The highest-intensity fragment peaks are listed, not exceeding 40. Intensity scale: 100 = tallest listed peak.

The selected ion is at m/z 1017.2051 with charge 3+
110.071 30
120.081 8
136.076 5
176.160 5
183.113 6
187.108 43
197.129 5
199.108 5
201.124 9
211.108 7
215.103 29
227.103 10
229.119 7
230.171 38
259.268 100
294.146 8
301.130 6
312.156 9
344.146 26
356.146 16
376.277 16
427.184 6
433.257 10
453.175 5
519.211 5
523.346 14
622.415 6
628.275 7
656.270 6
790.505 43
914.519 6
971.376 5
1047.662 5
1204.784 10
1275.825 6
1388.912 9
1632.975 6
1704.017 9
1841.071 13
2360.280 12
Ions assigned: y1 376.277, y2 523.346, y3 622.415, y5 790.505, y7 1204.784, y8 1275.825, y9 1388.912, y11 1632.975, y12 1704.017, y13 1841.071, b2 215.103, b3 344.146, a2 187.108, internal VT-18 183.113, internal PE-28 199.108, internal VT 201.124, internal VE-18 211.108, internal PE 227.103, internal VE 229.119, internal YH 301.130, internal PEE 356.146, internal HAED 453.175, internal PEEY 519.211, internal PEEYH 656.270, immonium H 110.071, immonium F 120.081, immonium Y 136.076, cleaved tag 230.171
Best match: DVEVTFPEEYHAEDLAGK(+229.16)PAVFK(+229.16) - almost certain
Modified residues: a TMT 6/10/11-plex tag on K18 and a TMT 6/10/11-plex tag on K23 | Formula: C135[13C]8H215N29[15N]2O42 | Theoretical neutral mass: 3048.5850 Da | Error: +2.8 ppm | Explained intensity: 69% | Bonds covered: 12 of 22 | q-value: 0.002 | Protein match: Trigger factor (tig, P80698) | Species: Bacillus subtilis

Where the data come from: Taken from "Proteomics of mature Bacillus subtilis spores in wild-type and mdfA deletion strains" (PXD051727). The sample was prepared from Bacillus subtilis PY79. Sample conditions: strain: PY79; material: mature spores; extract: high pH reversed-phase peptide fraction; fraction: 3. Proteins were subjected to digestion with trypsin. Measured on Orbitrap Fusion.